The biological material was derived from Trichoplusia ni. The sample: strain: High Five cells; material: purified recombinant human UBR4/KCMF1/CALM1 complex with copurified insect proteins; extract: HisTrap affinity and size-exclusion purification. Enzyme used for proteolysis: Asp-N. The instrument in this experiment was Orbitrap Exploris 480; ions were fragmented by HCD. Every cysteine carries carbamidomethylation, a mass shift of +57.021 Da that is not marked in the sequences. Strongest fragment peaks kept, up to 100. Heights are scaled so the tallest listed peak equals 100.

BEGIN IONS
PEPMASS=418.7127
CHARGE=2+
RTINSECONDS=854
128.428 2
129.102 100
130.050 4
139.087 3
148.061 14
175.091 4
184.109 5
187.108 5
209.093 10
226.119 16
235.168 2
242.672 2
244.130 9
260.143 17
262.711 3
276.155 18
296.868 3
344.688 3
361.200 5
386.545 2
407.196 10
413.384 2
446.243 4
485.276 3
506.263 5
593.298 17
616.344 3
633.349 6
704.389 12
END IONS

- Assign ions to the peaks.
  y1: 148.061
y2: 276.155
y3: 407.196
y4: 506.263
y5: 593.298
y6++: 361.200
b2: 244.130
y1-H2O: 130.050
b2-H2O: 226.119
internal-KSVM: 446.243

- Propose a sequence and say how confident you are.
  DKSVMKE [0.99]

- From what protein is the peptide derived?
  E3 ubiquitin-protein ligase (LOC113498820, A0A7E5W2M6), residues 136 to 142.

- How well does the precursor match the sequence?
  Error -0.1 ppm vs. calculated m/z 418.7128.